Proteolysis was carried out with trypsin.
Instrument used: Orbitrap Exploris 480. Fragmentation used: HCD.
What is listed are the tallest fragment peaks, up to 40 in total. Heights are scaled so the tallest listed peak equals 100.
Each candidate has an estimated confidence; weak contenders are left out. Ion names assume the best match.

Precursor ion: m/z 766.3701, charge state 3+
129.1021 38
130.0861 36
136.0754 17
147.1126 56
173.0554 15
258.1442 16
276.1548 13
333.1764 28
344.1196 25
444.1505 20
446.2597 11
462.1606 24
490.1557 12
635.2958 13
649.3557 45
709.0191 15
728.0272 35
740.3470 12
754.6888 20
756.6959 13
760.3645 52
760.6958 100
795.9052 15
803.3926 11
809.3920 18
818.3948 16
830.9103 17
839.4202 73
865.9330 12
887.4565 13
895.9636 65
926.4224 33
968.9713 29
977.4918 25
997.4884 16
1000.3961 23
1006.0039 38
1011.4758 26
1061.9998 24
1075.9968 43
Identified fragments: 147.1126 y1 +K, 276.1548 y2 +E, 333.1764 y3 +G, 446.2597 y4 +L, 649.3557 y11^2, 795.9052 y14^2 +AAE(na), 839.4202 y15^2 +S, 895.9636 y16^2 +I, 977.4918 y17^2 +Y, 1006.0039 y18^2 +G, 709.0191 y19^3 +N, 728.0272 y20^3 +G, 173.0554 b2 +DG, 344.1196 b4 +NG, 1000.3961 b10, 635.2958 b12^2 +LR, 926.4224 b17^2, 1011.4758 b19^2 +LG, 1075.9968 b20^2 +E, 129.1021 y1-H2O, 130.0861 y1-NH3, 258.1442 y2-H2O, 830.9103 y15-NH3^2, 887.4565 y16-NH3^2, 968.9713 y17-NH3^2, 997.4884 y18-NH3^2, 490.1557 b5-NH3, 760.3645 prec-H2O^3, 760.6958 prec-NH3^3, 136.0754 immonium Y
Leading candidate: DGNGYISAAELRHVMTNLGEK with a sodium ion in place of a proton (+21.982 Da) (unlocalised) 90%
Observed mass: 2296.088 Da